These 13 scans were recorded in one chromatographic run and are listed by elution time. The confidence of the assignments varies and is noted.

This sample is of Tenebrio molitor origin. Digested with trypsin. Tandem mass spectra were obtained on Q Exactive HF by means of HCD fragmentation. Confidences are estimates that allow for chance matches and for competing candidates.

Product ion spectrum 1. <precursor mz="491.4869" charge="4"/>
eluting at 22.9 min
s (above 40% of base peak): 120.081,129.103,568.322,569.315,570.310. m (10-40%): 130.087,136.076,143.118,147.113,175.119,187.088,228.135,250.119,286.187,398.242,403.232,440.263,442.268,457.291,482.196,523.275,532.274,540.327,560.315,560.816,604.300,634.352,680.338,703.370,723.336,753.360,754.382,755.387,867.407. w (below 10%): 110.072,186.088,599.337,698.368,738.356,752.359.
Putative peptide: LEKDNAQDKADAMEGQAK as its M+1 isotope, probability 0.60; else none of these, probability 0.40
Ions assigned:
ion	m/z
y1-H2O	129.10
y1	147.11
y5	532.27
y4	403.23
y1-NH3	130.09

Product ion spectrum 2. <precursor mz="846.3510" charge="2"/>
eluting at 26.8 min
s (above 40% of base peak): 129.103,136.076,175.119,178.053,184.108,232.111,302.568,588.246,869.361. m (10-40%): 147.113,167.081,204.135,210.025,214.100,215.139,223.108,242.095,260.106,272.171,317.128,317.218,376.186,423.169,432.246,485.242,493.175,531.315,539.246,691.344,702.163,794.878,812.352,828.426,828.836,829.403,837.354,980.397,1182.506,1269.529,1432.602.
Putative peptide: QMYSGQQGSE(cam)YNDK, probability 0.75; else none of these, probability 0.25
Ions assigned:
ion	m/z
immonium Y	136.08
y1-H2O	129.10
y7	869.36
a2	232.11
y8-NH3	980.40
y10	1182.51
y11	1269.53
y1	147.11
b2	260.11
p-H2O^2+	837.35
b4-NH3	493.18
b3	423.17
y12	1432.60
y4	539.25
y6	812.35
b2-H2O	242.10
y3	376.19

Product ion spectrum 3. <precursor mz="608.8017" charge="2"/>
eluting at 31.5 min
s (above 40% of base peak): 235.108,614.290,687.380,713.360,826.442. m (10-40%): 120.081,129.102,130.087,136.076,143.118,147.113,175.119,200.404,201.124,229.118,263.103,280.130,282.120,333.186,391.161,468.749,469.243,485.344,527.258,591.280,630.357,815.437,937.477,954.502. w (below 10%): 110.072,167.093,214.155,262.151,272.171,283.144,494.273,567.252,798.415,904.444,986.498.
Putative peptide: DFQIVSH(cam)GEK, probability 0.50; else DFQIVSHGE(cam)K, probability 0.25; else none of these, probability 0.25
Ions assigned under the best match:
ion	m/z
a2	235.11
y6	713.36
y7	826.44
y5	614.29
y1-H2O	129.10
b3	391.16
b2	263.10
immonium F	120.08
y8-NH3^2+	469.24
y8-NH3	937.48
y4	527.26
y1	147.11
y8-H2O^2+	468.75
y8	954.50
y1-NH3	130.09
internal SH(cam)	282.12
immonium H	110.07
internal IVSH(cam)	494.27

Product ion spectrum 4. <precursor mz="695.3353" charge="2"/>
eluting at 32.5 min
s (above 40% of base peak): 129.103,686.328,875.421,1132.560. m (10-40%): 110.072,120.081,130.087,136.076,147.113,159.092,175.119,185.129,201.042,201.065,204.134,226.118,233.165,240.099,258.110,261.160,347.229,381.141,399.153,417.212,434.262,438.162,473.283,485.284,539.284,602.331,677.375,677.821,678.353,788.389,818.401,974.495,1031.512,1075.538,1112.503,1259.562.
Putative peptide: QETGVSE(cam)EAINR, probability 0.70; else none of these, probability 0.30
Ions assigned:
ion	m/z
y7	875.42
p-H2O^2+	686.33
y10	1132.56
y1	175.12
y8	974.50
b4-NH3	399.15
y9	1031.51
y5	602.33
y4	473.28
b2	258.11
y6	788.39
b2-H2O	240.10

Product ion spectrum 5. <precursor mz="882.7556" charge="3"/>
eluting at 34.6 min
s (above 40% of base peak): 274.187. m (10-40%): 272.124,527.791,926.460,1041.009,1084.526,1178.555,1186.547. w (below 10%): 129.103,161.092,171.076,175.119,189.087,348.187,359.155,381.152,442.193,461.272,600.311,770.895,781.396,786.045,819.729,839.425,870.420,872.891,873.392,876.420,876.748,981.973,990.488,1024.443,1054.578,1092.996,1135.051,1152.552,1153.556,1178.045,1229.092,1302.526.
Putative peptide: STTSTSTQSSHNSGLDVAQRPGGDVR as its M+1 isotope, probability 0.99
Ions assigned:
ion	m/z
y2	274.19
b24^2+	1186.55
y18^2+	926.46
y21^2+	1084.53
y10^2+	527.79
y23^2+	1178.56
b3-H2O	272.12
y20^2+	1041.01
y16^2+	839.43
y22^2+	1135.05
y19^2+	990.49
y15^2+	770.90
y24^3+	819.73
p-NH3^3+	876.75
y1	175.12
b4-H2O	359.16
b2	189.09
y24^2+	1229.09
b2-H2O	171.08
y6	600.31
y23^3+	786.05
y19-NH3^2+	981.97
b18-NH3^2+ 13C	873.39
y10	1054.58
a2	161.09
b18-NH3^2+	872.89
p-H2O^3+	876.42

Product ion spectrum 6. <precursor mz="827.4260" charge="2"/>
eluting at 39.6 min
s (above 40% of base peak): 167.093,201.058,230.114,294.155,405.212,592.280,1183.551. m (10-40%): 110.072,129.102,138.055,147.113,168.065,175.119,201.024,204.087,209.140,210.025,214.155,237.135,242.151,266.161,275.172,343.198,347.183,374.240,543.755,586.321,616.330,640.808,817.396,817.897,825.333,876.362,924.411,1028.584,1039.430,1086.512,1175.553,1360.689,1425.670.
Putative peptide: H(cam)VASDEEVDKIVQK, probability 0.60; else none of these, probability 0.40
Ions assigned:
ion	m/z
b2	294.16
a1	167.09
a2	266.16
y1-H2O	129.10
y12	1360.69
internal VDK	343.20
y3	374.24
b9	1039.43
immonium H	110.07
y1	147.11
b8	924.41
b11^2+	640.81
b3-H2O	347.18
b7	825.33
y2	275.17

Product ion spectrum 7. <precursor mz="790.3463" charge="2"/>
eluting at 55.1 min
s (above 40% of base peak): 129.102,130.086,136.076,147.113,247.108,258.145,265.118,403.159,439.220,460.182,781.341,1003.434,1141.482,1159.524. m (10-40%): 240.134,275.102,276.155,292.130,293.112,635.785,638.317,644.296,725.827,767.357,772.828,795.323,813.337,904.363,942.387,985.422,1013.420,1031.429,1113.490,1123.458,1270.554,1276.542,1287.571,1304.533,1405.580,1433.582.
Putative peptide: EYQGVVDEAQYEK and a sodium ion in place of a proton (+21.982 Da), position not fixed by the fragments, probability 0.90
Ions assigned:
ion	m/z
y10	1159.52
a2	265.12
immonium Y	136.08
y1	147.11
y8	1003.43
b10	1141.48
p-H2O^2+	781.34
y2-H2O	258.15
y1-NH3	130.09
y1-H2O	129.10
b3-H2O	403.16
y3	439.22
b4-H2O	460.18
b7	813.34
b2-H2O	275.10
b12	1433.58
y7	904.36
y2	276.16
y11-NH3^2+	635.79
a11	1276.54
y11^2+	644.30
b10-H2O	1123.46
internal YQ	292.13
y11-NH3	1270.55
b2	293.11
y11	1287.57
b9	1013.42
y12^2+	725.83
y8-H2O	985.42
y6	767.36
b7-H2O	795.32
a12	1405.58
b8	942.39
b11	1304.53
y5	638.32

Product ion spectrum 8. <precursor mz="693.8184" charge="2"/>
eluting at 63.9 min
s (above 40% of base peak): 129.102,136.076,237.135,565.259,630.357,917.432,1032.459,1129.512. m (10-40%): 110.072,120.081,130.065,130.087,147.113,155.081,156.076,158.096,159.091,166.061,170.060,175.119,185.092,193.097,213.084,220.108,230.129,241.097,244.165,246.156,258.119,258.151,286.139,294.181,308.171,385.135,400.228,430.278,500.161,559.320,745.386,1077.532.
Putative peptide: WAPDD(cam)DAEAIAR, probability 0.55; else WAPDD(cam)DAEALAR, probability 0.20; else none of these, probability 0.25
Ions assigned under the best match:
ion	m/z
y10	1129.51
y10^2+	565.26
y9	1032.46
y8	917.43
y6	630.36
a2	230.13
immonium W	159.09
y4	430.28
y1	175.12
y5	559.32
y7	745.39
internal PDD(cam)D	500.16
y2	246.16
internal PDD(cam)	385.14

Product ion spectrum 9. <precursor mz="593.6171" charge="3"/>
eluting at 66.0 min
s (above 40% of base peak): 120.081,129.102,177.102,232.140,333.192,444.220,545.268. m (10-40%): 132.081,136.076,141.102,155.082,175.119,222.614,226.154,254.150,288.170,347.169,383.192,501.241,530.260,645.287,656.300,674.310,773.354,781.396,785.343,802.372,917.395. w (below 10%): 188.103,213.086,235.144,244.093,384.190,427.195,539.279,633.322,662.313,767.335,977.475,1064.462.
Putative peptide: (cam)-FKPGVEFDQETPDGR, probability 0.70; else none of these, probability 0.30
Ions assigned:
ion	m/z
a1	177.10
y2	232.14
y4	444.22
y5	545.27
b2	333.19
immonium F	120.08
y6	674.31
internal PGVEFD	645.29
internal PGVE	383.19
y4^2+	222.61
y7-NH3	785.34
internal PG	155.08
internal PGV	254.15
y7	802.37
y8	917.40
y6-H2O	656.30
y1	175.12
internal KP	226.15
internal PGVEF	530.26
y3	347.17
y4-NH3	427.20
b8	977.48
internal PD	213.09
y9	1064.46
internal DQ	244.09

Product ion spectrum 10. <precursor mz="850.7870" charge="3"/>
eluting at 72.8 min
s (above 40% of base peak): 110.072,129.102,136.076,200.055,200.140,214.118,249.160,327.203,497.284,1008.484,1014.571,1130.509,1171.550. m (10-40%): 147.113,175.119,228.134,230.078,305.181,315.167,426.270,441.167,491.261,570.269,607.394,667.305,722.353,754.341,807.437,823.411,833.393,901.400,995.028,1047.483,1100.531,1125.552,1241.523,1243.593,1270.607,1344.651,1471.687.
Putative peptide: LYNGILNHVQEHEAHSVPLHLK as its M+2 isotope, probability 0.45; else none of these, probability 0.55
Ions assigned:
ion	m/z
y1-H2O	129.10
immonium Y	136.08
immonium H	110.07
a2	249.16
y5	607.39
y1	147.11

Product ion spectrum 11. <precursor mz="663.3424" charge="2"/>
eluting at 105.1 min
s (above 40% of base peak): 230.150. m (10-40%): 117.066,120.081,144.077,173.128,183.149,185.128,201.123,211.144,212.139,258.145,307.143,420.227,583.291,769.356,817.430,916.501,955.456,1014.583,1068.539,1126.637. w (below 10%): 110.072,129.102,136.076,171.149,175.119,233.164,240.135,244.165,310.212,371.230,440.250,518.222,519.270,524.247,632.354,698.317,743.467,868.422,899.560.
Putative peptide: (cam)-SILSVADYLC(cam)K, probability 0.65; else none of these, probability 0.35
Ions assigned:
ion	m/z
a2	230.15
b2	258.15
y9	1068.54
y2	307.14
y8	955.46
a1	117.07
internal LS	201.12
y6	769.36
y4	583.29
internal LS-CO	173.13
y3	420.23
y1-H2O	129.10
immonium Y	136.08
y7	868.42
y5	698.32
b3	371.23
b4-H2O	440.25
b2-H2O	240.14

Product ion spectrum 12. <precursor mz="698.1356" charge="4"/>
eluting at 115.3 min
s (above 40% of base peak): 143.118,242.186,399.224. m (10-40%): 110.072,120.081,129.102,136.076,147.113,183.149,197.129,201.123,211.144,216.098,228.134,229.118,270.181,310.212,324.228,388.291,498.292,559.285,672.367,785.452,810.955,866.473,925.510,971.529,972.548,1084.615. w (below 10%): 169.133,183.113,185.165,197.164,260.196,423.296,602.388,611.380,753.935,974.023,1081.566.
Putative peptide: (cam)-IVEVLNTNTQNLANHVQEIVDKLK, probability 0.40; else none of these, probability 0.60
Ions assigned:
ion	m/z
a1	143.12
a2	242.19
b3	399.22
b4	498.29
y1-H2O	129.10
b2	270.18
internal VE	229.12
internal VE-CO	201.12
y14^2+	810.96
immonium H	110.07
y15-NH3^2+	866.47
y3	388.29
internal LN	228.13
y16^2+	925.51
internal NT	216.10
y1	147.11
b5	611.38
y17-NH3^2+	974.02
y5	602.39
y13^2+	753.94
y2	260.20
y19-NH3^2+	1081.57

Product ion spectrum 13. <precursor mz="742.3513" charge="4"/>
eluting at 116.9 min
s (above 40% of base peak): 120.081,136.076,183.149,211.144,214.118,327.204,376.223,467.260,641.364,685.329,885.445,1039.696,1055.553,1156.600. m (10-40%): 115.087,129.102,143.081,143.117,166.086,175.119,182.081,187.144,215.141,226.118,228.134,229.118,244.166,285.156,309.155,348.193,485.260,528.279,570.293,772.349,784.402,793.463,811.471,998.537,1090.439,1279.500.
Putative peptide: VELFSSEGLDVLGNLIEC(cam)SMDSPYYK as its M+1 isotope, probability 0.55; else none of these, probability 0.45
Ions assigned:
ion	m/z
immonium F	120.08
immonium Y	136.08
b2	229.12
y1-H2O	129.10
y4	570.29
y6	772.35
y10	1279.50